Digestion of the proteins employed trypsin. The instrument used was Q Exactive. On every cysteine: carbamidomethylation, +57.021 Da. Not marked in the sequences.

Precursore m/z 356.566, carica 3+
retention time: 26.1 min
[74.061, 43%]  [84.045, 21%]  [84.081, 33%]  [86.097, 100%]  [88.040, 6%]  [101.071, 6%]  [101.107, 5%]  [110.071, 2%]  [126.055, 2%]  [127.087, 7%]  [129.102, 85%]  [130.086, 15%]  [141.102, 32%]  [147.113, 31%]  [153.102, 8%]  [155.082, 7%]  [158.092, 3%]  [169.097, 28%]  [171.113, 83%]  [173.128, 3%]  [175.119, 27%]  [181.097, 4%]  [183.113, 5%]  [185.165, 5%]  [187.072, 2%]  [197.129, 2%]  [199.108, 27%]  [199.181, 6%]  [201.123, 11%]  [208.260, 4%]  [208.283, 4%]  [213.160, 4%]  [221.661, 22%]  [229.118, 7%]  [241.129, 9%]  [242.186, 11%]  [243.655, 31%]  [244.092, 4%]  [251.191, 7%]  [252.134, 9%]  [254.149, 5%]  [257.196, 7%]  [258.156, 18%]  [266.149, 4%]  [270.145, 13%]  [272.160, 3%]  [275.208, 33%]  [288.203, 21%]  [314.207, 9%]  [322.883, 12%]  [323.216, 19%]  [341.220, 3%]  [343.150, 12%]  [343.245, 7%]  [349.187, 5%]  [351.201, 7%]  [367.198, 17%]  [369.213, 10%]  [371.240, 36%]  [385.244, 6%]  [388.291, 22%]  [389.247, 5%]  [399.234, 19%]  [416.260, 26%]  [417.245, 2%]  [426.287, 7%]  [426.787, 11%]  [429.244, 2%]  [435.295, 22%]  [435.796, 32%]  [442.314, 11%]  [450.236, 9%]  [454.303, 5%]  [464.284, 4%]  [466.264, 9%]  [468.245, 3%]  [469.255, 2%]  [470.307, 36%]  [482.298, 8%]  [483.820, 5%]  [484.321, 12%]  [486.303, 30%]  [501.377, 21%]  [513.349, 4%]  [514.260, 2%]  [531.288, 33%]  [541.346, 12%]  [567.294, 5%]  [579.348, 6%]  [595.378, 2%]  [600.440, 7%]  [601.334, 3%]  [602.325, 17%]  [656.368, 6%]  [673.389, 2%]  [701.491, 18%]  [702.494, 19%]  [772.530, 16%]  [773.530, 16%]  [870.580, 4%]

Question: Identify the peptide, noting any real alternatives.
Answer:
* TPPATVLIKK (99%)

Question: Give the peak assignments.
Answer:
* 147.113 = y1
* 74.061 = y1++
* 275.208 = y2
* 388.291 = y3
* 501.377 = y4
* 251.191 = y4++
* 600.440 = y5
* 701.491 = y6
* 772.530 = y7
* 435.295 = y8++
* 483.820 = y9++
* 322.883 = y9+++
* 199.108 = b2
* 367.198 = b4
* 468.245 = b5
* 129.102 = y1-H2O
* 130.086 = y1-NH3
* 257.196 = y2-H2O
* 426.287 = y8-H2O++
* 181.097 = b2-H2O
* 349.187 = b4-H2O
* 450.236 = b5-H2O
* 171.113 = a2
* 252.134 = internal-PAT-H2O
* 254.149 = internal-ATV-H2O
* 266.149 = internal-PPA
* 270.145 = internal-PAT
* 272.160 = internal-ATV
* 314.207 = internal-TVL
* 369.213 = internal-PATV
* 385.244 = internal-ATVL
* 466.264 = internal-PPATV
* 482.298 = internal-PATVL
* 579.348 = internal-PPATVL
* 595.378 = internal-PATVLI
* 84.081 = immonium K-NH3
* 86.097 = immonium L/I
* 101.107 = immonium K